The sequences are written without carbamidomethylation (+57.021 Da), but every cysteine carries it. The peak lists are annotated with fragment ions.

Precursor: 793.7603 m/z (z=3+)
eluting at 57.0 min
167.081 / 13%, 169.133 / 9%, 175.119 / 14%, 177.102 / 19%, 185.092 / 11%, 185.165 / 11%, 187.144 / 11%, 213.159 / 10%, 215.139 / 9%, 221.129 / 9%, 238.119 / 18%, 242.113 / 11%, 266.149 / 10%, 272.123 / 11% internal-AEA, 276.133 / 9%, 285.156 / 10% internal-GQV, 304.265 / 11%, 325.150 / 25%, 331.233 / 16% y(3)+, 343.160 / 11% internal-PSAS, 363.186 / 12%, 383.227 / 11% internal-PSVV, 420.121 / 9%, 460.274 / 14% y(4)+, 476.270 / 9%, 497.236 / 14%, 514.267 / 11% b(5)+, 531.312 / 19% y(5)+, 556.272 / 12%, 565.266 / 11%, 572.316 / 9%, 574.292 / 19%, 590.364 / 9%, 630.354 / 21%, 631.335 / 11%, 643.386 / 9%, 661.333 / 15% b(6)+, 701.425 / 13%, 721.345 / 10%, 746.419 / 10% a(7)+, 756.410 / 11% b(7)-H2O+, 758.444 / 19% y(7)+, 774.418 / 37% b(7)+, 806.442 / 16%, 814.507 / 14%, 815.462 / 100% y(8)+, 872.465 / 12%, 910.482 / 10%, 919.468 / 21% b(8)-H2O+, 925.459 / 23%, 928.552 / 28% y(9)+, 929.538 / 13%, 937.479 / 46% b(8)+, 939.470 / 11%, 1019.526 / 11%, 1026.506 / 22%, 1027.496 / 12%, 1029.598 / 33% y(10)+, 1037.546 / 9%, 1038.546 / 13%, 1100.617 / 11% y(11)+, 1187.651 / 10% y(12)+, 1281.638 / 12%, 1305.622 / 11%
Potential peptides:
1. MPSVVFLYPSASATLGQVAEAIK	0.99
Modified residues: none
Formula: C109H175N25O32S
Calculated mass: 2378.2556 Da
Bonds covered: 13 of 22
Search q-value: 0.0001
Source protein: Rhoptry kinase family protein ROP40 (Incomplete catalytic triad) (TGGT1_291960, S7UNX9)

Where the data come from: The sample originates from Toxoplasma gondii GT1. The sample: material: tachyzoites. Cleavage enzyme: trypsin. Instrument of acquisition: Q Exactive.